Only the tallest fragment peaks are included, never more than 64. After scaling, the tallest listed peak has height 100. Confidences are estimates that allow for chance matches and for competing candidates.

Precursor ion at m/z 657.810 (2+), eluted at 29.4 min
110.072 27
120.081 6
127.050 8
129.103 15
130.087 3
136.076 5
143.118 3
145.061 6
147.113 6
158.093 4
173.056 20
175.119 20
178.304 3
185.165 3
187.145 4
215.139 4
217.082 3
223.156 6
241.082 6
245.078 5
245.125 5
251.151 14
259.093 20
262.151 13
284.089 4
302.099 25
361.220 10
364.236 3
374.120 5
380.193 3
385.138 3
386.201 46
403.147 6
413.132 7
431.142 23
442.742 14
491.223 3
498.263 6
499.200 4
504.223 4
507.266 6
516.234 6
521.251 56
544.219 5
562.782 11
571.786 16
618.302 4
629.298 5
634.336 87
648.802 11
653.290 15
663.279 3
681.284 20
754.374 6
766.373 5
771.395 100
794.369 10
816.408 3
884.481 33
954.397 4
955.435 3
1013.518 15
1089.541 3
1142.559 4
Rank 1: GDEELHLC[Carbamidomethyl]VSR (99%)
Modified residues: carbamidomethylation on C8
Elemental formula: C53H87N17O20S
Theoretical neutral mass: 1313.6034 Da
Intensity explained: 89%
Bonds covered: 10 of 10
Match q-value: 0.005
Organism: Homo sapiens
Measured neutral mass: 1313.605 Da
Peptide ends: one end was not made by the enzyme
What each peak is:
110.072 imm(H)
145.061 a2
158.093 y1-NH3
173.056 b2
175.119 y1
217.082 int(DE-CO)
223.156 int(LH-CO)
241.082 int(EE-H2O)
245.078 int(DE)
245.125 y2-NH3
251.151 int(LH)
259.093 int(EE)
262.151 y2
284.089 b3-H2O
302.099 b3
361.220 y3
364.236 int(LHL)
374.120 int(DEE)
380.193 int(ELH)
386.201 y6++
403.147 a4
413.132 b4-H2O
431.142 b4
442.742 y7++
498.263 y8-H2O++
504.223 y4-NH3
507.266 y8++
521.251 y4
562.782 y9-H2O++
571.786 y9++
629.298 y10++
634.336 y5
648.802 parent-H2O++
653.290 a6
663.279 b6-H2O
681.284 b6
754.374 y6-NH3
766.373 a7
771.395 y6
794.369 b7
884.481 y7
954.397 b8
1013.518 y8
1142.559 y9

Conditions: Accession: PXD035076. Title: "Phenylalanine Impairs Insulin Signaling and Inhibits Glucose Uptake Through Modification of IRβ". The sample derives from Homo sapiens. The sample: strain: HepG2; material: cells; genotype: ectopic expression of FLAG-tagged insulin receptor; extract: anti-FLAG immunoprecipitation of insulin receptor, on-bead trypsin digest. Protease: trypsin. Fragment spectra were generated by HCD and measured on Orbitrap Fusion Lumos.